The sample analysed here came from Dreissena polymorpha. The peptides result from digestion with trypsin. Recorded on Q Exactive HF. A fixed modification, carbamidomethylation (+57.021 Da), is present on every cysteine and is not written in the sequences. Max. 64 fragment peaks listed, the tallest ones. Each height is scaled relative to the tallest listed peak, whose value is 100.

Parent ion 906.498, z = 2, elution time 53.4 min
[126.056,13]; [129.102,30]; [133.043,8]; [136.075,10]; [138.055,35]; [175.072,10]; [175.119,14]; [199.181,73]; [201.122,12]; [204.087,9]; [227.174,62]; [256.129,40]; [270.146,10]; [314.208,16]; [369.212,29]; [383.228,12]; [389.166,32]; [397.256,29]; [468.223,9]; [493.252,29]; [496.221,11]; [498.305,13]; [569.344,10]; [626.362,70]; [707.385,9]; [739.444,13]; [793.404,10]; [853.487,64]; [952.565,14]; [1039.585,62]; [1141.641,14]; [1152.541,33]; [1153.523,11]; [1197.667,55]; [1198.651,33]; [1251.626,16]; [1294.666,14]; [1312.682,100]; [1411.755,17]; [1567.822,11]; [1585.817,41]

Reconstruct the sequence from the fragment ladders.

For precursor m/z 906.498 and charge 2+: neutral mass 1810.981 Da.

y series, read from the C-terminus, starting from water plus a proton (19.018):
y 397.256: +378.238 = a gap, not read here
y 498.305: +101.049 = T
y 569.344: +71.039 = A
y 626.362: +57.018 = G
y 739.444: +113.082 = L/I
y 853.487: +114.043 = N
y 952.565: +99.078 = V
y 1039.585: +87.020 = S
y 1197.667: +158.082 = a gap that could be A + S, or G + T
y 1312.682: +115.015 = D
y 1411.755: +99.073 = V
y 1585.817: +174.062 = perhaps S + S
How far from the last y ion to MH+? 226.17 = perhaps L/I + L/I

b ions read from the N-terminal end; the starting point is a proton (1.007):
b2 227.174: +226.167 = perhaps L/I + L/I
b3 314.208: +87.034 = S

Between the cleavages of b 314.208 and y 1411.755, by the precursor mass: 87.03 = S

Putting the steps together: {226.167}SSVD{158.082}SVNLGAT{378.238}. This is not a full sequence. Mass does not tell L from I, so L stands for either.

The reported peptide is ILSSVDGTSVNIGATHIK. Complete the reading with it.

IL weighs 226.168, for the gap of 226.167.
GT weighs 158.069, for the gap of 158.082.
HIK weighs 378.238, for the gap of 378.238.
The whole peptide comes to 1810.979 Da, against 1810.981 measured.

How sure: 99%
Peaks accounted for: 1312.682 y13; 199.181 a2; 626.362 y6; 853.487 y8; 1039.585 y10; 227.174 b2; 1197.667 y12; 1585.817 y16; 389.166 internal SSVD; 129.102 y1-H2O; 397.256 y3; 1411.755 y14; 314.208 b3; 952.565 y9; 1294.666 y13-H2O; 498.305 y4; 739.444 y7; 201.122 internal LS; 383.228 b4-H2O; 1567.822 y16-H2O; 793.404 y16^2; 569.344 y5; 175.072 internal SS